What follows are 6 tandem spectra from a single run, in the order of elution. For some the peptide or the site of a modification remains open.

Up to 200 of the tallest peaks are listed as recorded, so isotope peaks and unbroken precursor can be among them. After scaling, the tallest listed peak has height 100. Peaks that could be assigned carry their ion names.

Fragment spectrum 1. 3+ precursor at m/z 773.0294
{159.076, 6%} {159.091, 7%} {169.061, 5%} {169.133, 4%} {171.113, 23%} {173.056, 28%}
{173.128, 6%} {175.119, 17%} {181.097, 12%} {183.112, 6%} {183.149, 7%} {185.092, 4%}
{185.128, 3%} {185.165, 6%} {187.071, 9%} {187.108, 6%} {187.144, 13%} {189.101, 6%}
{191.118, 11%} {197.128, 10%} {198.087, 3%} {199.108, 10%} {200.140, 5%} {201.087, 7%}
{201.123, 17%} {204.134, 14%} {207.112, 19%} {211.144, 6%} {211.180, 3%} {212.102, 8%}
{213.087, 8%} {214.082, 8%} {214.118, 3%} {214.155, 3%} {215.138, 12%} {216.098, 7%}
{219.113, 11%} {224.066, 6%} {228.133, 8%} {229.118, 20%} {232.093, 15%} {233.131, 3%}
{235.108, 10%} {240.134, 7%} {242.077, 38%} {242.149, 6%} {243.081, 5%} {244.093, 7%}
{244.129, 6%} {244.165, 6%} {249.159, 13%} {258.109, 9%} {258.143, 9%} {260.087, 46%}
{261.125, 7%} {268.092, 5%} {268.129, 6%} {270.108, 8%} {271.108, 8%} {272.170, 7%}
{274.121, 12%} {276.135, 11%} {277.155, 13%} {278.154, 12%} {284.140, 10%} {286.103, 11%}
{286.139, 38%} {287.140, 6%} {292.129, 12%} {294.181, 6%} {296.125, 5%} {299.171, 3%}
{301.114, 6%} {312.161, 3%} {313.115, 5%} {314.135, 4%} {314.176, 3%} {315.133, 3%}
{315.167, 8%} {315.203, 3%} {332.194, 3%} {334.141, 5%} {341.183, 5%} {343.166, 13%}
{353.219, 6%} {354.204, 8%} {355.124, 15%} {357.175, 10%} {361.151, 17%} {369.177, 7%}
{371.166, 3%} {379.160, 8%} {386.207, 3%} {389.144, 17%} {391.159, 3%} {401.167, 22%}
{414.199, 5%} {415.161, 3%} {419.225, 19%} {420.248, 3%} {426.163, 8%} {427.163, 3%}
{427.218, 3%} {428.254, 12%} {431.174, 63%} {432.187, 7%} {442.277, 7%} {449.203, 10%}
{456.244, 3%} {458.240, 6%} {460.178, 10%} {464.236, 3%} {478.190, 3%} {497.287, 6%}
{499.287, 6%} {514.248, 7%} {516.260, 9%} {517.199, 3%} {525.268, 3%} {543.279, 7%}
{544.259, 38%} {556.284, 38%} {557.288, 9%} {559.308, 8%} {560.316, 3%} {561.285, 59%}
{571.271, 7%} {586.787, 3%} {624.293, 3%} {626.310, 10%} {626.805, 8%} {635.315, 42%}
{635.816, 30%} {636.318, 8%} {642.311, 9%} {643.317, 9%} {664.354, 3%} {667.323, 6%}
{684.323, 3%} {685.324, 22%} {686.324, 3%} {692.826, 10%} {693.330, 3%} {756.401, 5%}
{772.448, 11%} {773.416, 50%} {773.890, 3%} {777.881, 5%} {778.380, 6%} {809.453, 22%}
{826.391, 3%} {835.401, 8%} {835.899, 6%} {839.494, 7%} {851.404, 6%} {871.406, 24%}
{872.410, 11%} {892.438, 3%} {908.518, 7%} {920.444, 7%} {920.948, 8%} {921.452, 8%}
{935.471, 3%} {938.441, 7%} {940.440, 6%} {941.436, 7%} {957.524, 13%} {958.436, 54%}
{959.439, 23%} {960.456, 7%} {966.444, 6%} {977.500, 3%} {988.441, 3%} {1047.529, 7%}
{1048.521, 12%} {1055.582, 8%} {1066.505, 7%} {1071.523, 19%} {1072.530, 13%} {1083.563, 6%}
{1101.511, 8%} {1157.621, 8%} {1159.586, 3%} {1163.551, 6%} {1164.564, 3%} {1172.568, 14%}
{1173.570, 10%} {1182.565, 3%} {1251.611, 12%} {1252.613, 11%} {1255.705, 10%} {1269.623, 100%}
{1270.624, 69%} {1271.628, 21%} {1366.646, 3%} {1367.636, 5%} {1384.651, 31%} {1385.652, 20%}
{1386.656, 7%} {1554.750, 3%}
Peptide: no reliable match

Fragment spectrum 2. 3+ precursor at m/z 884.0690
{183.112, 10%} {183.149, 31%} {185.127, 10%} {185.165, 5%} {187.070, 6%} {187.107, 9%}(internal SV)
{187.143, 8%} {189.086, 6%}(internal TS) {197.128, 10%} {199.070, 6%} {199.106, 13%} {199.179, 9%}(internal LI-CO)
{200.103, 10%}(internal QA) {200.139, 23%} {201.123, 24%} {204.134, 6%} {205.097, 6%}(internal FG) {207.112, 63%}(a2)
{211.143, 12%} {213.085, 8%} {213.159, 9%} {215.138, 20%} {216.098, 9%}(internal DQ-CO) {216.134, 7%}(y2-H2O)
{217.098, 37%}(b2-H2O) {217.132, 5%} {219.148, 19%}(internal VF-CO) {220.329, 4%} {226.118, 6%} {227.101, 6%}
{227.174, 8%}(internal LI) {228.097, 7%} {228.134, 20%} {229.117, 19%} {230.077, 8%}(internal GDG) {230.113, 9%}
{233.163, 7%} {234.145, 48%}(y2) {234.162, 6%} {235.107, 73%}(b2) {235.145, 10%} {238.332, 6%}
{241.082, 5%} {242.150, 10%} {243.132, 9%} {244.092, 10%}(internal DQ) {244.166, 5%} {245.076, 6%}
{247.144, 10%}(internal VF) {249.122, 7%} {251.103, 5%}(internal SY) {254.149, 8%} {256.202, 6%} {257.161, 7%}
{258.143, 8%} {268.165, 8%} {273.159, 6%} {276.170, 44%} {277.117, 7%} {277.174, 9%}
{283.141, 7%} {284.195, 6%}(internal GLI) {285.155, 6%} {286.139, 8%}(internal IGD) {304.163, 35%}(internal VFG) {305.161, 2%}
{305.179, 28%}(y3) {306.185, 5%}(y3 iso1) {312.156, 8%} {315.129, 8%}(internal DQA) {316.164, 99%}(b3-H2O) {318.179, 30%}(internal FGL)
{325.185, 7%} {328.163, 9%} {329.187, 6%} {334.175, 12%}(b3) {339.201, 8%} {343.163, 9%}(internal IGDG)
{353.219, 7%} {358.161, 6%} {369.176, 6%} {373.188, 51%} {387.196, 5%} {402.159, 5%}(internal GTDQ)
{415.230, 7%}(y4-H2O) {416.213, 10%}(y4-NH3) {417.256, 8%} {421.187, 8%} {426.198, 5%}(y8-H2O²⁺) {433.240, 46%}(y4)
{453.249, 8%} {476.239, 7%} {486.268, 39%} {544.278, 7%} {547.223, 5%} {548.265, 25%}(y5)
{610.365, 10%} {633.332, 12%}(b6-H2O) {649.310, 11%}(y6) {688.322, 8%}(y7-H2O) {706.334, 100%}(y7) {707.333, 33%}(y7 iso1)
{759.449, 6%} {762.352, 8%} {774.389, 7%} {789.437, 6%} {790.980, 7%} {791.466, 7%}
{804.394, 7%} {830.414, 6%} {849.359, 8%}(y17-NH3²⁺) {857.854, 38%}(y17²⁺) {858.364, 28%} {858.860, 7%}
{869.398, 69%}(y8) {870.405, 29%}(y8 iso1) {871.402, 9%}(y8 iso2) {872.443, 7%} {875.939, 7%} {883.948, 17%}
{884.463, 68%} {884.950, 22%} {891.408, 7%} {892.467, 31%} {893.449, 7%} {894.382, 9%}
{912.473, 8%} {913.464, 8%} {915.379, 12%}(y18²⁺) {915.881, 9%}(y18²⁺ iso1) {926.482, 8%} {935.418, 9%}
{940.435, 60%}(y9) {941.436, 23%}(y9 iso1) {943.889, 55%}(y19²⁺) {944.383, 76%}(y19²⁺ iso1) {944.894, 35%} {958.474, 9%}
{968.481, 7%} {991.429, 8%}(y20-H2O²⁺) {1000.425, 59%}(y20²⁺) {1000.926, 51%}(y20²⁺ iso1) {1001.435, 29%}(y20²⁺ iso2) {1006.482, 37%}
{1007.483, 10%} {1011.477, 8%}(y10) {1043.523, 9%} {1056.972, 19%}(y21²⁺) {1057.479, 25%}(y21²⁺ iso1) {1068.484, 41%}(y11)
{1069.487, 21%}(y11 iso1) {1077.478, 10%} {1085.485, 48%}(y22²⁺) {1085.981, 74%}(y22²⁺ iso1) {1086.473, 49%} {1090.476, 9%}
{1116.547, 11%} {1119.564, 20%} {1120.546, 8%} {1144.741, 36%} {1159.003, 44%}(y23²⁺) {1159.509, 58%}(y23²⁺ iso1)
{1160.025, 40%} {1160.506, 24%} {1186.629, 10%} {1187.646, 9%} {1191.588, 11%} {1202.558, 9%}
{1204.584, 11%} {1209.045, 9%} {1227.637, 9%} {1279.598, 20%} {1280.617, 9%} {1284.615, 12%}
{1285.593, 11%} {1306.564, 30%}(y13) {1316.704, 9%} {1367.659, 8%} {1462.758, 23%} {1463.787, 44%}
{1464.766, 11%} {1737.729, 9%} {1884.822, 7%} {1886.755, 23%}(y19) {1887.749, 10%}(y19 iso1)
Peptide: FSVFGLIGDGTSYSEGAAYGTDQASK + a sodium ion in place of a proton (+21.982 Da) (site open) (very likely, 90%)
Source protein: Uncharacterized protein (PTTT1_LOCUS10776, A0A8J9S4S7)

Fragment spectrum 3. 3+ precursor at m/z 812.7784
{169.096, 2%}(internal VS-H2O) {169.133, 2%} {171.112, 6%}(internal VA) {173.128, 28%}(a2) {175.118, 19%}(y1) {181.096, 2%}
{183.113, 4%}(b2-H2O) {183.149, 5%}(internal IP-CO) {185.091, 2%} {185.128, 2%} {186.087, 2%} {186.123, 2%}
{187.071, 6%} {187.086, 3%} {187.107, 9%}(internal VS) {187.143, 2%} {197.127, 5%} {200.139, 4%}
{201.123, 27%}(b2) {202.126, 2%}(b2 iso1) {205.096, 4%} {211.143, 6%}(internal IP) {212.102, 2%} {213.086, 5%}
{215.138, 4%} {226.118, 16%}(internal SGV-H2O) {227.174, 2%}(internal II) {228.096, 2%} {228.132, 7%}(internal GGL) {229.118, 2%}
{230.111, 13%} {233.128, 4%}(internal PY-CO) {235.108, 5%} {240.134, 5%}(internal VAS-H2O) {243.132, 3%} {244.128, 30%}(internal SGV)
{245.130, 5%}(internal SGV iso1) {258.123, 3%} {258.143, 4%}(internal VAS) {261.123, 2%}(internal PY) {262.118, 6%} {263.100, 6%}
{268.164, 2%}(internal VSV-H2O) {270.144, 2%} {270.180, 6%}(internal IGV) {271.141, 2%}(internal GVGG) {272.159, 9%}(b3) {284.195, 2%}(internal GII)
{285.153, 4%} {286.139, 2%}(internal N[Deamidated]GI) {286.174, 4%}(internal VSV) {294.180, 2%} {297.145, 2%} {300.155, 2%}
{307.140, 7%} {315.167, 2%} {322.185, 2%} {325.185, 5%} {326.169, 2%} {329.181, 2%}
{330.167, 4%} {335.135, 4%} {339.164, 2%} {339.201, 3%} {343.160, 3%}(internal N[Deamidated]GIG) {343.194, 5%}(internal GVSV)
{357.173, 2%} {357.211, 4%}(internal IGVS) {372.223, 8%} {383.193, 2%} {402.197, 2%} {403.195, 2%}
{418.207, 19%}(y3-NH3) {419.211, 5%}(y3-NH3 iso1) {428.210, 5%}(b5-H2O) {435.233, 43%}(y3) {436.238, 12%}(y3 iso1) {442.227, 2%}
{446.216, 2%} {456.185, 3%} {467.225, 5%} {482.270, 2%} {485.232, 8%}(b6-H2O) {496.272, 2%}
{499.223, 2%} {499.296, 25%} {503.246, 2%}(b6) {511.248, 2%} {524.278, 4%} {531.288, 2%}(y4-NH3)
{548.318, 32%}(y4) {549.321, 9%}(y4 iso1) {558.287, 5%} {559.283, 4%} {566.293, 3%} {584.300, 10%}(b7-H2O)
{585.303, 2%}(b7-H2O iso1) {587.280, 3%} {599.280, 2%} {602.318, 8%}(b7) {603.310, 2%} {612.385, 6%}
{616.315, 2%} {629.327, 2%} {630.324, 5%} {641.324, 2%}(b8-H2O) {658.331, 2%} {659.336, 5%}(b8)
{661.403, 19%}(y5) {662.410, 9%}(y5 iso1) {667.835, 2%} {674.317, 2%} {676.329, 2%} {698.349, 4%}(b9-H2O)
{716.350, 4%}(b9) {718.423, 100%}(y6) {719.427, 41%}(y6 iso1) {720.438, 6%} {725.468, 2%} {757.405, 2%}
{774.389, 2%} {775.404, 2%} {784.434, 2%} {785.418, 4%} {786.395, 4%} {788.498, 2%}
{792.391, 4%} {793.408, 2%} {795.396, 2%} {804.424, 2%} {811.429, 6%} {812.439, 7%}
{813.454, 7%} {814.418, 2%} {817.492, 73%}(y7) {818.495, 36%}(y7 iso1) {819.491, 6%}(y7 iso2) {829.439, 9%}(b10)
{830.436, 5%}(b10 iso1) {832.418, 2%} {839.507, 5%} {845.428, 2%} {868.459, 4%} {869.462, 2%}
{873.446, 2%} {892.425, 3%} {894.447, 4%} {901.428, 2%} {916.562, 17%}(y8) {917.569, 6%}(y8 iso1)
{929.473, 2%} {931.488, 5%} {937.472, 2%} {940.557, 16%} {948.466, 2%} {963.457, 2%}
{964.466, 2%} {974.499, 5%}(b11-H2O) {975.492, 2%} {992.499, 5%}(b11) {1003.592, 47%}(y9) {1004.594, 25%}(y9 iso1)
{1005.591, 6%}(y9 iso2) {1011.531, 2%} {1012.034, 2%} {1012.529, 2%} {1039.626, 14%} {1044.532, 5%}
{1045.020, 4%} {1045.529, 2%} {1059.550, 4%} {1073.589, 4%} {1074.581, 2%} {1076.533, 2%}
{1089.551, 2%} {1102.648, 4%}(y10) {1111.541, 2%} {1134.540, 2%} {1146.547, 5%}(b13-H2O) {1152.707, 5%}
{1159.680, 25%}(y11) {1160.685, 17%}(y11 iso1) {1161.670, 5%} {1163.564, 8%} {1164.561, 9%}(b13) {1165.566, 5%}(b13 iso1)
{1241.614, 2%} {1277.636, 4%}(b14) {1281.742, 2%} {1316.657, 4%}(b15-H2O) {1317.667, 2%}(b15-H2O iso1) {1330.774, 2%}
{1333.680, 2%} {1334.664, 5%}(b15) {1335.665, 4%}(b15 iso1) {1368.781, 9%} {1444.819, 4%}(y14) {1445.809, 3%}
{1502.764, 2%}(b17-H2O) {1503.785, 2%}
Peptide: TVASSGVGGLYN[Deamidated]GIGVSVVGIIPYR (very likely, 95%)
Modified residues: deamidation on N12
Source protein: ADP/ATP translocase (PTTT1_LOCUS19544, A0A8J9X2W8)

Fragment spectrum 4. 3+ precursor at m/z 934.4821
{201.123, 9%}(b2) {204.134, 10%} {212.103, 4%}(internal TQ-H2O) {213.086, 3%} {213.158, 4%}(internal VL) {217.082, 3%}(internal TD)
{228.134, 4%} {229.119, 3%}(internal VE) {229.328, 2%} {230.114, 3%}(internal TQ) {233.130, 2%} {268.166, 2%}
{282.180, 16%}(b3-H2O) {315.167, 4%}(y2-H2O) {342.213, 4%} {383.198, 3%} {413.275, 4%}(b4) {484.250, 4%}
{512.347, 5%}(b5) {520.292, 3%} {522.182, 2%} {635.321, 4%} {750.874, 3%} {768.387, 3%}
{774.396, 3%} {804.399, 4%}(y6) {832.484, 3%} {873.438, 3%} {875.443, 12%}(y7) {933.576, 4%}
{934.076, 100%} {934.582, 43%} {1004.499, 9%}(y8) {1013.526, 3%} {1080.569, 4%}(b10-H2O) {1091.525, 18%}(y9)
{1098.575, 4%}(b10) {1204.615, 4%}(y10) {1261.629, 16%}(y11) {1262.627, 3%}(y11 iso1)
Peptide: VTVLVNDVEELTDIGLSEATQELE[Carbamidomethyl]K (long shot, 30%)

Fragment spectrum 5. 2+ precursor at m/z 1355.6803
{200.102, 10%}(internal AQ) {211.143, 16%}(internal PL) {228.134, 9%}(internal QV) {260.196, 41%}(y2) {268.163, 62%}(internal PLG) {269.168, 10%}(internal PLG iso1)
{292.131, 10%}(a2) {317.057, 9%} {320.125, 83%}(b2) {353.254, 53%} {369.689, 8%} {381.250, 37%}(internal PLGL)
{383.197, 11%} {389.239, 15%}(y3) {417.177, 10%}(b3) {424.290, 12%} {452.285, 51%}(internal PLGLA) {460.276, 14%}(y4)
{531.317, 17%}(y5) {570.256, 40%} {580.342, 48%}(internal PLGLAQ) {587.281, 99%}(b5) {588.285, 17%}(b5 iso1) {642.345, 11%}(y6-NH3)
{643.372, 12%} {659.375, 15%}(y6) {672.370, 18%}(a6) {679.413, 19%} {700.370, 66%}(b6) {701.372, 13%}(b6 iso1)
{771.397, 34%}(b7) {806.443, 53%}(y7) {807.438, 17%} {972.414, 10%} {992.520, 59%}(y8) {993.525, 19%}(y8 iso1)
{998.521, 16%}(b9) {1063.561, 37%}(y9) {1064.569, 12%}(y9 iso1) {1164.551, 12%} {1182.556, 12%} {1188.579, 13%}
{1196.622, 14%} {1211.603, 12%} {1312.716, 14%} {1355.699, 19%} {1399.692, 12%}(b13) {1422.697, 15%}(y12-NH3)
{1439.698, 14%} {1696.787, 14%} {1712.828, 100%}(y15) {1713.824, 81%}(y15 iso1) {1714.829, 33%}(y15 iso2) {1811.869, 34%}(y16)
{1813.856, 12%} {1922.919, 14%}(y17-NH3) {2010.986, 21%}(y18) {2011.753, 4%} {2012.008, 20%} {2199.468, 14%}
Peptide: [Carbamidomethyl]-FDPLGLAQVGSEQTFAWFQAAELK (toss-up, 55%); else FD[Carbamidomethyl]PLGLAQVGSEQTFAWFQAAELK (long shot, 20%)
The doubt is over which residue is modified.

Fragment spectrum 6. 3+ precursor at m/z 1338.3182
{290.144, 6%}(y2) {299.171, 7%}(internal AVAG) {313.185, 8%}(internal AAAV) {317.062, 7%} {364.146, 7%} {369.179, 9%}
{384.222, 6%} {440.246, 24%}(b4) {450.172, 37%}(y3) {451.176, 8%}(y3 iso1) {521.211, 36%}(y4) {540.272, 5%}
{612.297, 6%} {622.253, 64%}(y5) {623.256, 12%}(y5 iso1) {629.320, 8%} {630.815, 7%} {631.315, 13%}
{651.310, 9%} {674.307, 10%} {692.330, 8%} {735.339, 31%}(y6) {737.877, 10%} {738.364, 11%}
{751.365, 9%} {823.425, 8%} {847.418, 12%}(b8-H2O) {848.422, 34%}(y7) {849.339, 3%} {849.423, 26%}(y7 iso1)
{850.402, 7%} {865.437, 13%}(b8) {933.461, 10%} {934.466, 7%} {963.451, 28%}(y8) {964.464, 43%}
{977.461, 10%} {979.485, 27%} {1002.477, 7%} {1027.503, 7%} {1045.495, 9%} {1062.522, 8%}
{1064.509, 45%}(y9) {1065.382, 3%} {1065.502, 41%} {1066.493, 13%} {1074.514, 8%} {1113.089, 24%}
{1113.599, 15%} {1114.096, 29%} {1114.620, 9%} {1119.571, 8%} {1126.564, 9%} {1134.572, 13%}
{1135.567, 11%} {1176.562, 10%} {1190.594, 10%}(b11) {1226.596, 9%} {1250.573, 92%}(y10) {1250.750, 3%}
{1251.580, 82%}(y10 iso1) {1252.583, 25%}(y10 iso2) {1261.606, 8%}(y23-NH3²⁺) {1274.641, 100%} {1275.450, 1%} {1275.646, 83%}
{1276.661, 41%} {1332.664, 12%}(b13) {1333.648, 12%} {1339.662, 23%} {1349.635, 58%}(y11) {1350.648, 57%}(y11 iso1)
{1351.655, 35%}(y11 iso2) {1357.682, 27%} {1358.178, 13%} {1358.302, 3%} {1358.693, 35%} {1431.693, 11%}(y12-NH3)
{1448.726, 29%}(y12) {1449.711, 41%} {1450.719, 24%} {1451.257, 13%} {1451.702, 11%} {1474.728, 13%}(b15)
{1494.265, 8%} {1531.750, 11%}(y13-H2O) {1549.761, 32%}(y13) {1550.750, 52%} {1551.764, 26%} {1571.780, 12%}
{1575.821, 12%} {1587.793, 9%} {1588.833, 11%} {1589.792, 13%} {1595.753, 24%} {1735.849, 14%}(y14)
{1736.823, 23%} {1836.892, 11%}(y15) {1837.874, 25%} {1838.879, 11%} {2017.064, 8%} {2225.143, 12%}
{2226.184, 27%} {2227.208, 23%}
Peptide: ITPQPGVD[Carbamidomethyl]PVEAAAAVAGESSTATWTVVWTDLLTAC[Carbamidomethyl]DR (long shot, 35%)

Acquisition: The sample analysed here came from Phaeodactylum tricornutum. Recorded for this sample: material: cells. Proteolysis was carried out with trypsin. Spectra from Q Exactive Plus.